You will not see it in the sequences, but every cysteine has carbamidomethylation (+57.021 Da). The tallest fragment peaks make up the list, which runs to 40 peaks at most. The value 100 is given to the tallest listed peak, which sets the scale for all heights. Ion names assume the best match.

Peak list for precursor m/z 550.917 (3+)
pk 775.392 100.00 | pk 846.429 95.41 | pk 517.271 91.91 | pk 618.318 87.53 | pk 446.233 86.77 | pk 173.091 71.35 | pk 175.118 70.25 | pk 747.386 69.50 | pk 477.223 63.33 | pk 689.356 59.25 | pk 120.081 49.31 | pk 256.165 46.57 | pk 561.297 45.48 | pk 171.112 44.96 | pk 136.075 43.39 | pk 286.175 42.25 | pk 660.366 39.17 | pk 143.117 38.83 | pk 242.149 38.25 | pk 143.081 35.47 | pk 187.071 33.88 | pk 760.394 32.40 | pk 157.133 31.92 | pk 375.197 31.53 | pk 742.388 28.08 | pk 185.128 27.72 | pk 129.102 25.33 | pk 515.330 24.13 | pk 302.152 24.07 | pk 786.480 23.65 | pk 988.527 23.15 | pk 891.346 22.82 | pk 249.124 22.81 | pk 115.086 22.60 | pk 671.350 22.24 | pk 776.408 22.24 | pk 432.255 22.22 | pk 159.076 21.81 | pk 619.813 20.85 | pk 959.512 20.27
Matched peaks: 175.118 y1+ +R | 375.197 y3+ +AE | 446.233 y4+ +A | 517.271 y5+ +A | 618.318 y6+ +T | 689.356 y7+ +A | 760.394 y8+ +A | 187.071 b2+ +AD | 891.346 b9+ | 671.350 y7-H2O+ | 742.388 y8-H2O+ | 159.076 a2+
Hits:
1. ADSTCVDAAAATAAAER, probability 0.99
Mods: only the fixed ones
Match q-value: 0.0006

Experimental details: The proteins were cleaved with trypsin. Spectra from Q Exactive, fragmentation method HCD.